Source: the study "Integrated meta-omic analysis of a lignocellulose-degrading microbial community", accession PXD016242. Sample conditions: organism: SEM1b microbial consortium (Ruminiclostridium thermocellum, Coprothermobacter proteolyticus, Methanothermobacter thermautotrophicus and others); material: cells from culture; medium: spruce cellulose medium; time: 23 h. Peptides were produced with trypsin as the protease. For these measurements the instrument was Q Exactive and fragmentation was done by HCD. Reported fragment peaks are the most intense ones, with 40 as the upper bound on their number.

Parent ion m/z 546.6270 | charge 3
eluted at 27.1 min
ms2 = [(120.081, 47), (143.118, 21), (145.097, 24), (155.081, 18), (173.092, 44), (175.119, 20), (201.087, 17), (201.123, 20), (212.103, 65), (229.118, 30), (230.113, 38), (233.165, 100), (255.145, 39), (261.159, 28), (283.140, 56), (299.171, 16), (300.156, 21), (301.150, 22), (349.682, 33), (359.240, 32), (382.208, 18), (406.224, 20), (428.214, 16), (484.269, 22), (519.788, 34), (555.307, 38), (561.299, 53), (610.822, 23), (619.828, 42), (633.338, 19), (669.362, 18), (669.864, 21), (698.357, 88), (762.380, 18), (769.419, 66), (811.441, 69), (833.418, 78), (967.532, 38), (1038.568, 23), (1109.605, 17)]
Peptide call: GATAVEAAGVIHSDIAR
Conf.: 0.99
Share of listed intensity explained: 69%
Backbone bonds with an ion: 11 of 16
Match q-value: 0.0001
Protein's organism: Coprothermobacter proteolyticus
Peak identities: AT-28 internal at 145.097 | AT-18 internal at 155.081 | AT internal at 173.092 | y1 at 175.119 | EA internal at 201.087 | VE-28 internal at 201.123 | b3-18 at 212.103 | VE internal at 229.118 | b3 at 230.113 | b4-18 at 283.140 | AAGV internal at 299.171 | AVE internal at 300.156 | b4 at 301.150 | y6^2 at 349.682 | y3 at 359.240 | b5-18 at 382.208 | y7^2 at 406.224 | y9^2 at 484.269 | y10^2 at 519.788 | y11^2 at 555.307 | y5 at 561.299 | y12-18^2 at 610.822 | y12^2 at 619.828 | y13^2 at 669.362 | y13^2 13C at 669.864 | y6 at 698.357 | y7 at 811.441 | y9 at 967.532 | y10 at 1038.568 | y11 at 1109.605